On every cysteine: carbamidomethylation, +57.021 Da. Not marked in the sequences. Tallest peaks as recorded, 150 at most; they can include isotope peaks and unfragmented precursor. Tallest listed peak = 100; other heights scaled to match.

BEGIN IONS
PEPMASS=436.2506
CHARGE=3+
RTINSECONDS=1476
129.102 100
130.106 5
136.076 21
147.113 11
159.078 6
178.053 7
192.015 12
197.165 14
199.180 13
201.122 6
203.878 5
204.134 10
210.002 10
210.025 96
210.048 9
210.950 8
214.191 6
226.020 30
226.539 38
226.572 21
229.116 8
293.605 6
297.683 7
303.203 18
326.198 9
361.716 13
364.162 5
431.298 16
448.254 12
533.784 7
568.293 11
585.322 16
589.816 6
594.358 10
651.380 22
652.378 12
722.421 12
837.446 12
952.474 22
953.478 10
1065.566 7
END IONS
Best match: KILDDAGYKVGK
Confidence: 99%
Mods: none
Molecular formula: C59H99N15O18
Calculated mass: 1305.7293 Da
Precursor mass error: +0.5 ppm
Protein: ABC-type dipeptide transport system, periplasmic component (Ferpe_0409, H9UAK6)
Species: Fervidobacterium pennivorans
Order taken from the database: none
Fragment assignments: 129.102 y1-H2O, 130.106 y1-H2O iso1, 136.076 Y immonium, 147.113 y1, 204.134 y2, 214.191 a2, 297.683 y5²⁺, 303.203 y3, 326.198 y6²⁺, 361.716 y7²⁺, 431.298 y4, 448.254 int. GYKV, 568.293 b5-NH3, 585.322 b5, 589.816 y11²⁺, 594.358 y5, 651.380 y6, 652.378 y6 iso1, 722.421 y7, 837.446 y8, 952.474 y9, 953.478 y9 iso1, 1065.566 y10

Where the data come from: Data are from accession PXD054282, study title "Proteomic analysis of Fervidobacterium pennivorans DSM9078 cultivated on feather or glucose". Organism(s): Fervidobacterium pennivorans DSM 9078. Conditions of this sample: strain: DSM 9078; genome: CP003260. The digesting enzyme was trypsin. Acquisition was done on Orbitrap Exploris 480.